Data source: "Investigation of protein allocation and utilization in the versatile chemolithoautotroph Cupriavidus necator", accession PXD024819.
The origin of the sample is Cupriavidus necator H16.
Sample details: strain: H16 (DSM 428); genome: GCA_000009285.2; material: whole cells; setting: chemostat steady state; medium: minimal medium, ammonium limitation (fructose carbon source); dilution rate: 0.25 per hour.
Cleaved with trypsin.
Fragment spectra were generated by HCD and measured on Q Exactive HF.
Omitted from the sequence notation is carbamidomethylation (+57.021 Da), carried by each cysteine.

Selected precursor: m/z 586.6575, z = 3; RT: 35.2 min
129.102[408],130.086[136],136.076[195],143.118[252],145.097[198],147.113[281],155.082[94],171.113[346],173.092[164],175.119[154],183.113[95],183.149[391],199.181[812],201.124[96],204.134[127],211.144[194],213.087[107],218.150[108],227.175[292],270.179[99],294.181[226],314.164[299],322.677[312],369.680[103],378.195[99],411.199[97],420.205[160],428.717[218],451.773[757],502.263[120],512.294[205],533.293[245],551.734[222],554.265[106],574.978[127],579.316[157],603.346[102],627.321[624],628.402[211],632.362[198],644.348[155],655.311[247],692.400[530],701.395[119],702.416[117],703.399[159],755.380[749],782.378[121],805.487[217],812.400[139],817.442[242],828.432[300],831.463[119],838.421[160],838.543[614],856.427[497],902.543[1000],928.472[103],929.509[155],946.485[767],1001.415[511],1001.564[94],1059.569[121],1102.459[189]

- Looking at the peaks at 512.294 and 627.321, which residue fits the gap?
  The two peaks differ by 115.027; this matches aspartate (D), residue mass 115.027.

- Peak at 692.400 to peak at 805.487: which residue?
  Observed difference: 113.087. Matching residue: leucine or isoleucine (L/I). Residue mass: 113.084.

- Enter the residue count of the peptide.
  Peptide length = 16 residues.

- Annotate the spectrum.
  147.11 y1, 218.15 y2, 579.32 y5, 692.40 y6, 805.49 y7, 902.54 y8, 451.77 y8(2+), 512.29 b5, 627.32 b6, 314.16 b6(2+), 755.38 b7, 378.20 b7(2+), 856.43 b8, 428.72 b8(2+), 129.10 y1-H2O, 130.09 y1-NH3, 201.12 y2-NH3, 628.40 y6-CH4SO, 838.54 y8-CH4SO, 369.68 b7-NH3(2+), 838.42 b8-H2O, 420.21 b8-NH3(2+), 828.43 a8

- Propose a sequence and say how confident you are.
  LRGANDQTPIIM[Oxidation]LTAK (confident, 99%)
Probable co-eluting peptide: IIENAVGDLTK (2+, m/z 586.83): 227.18 b2, 533.29 y5, 632.36 y6, 703.40 y7, 817.44 y8, 946.49 y9, 1059.57 y10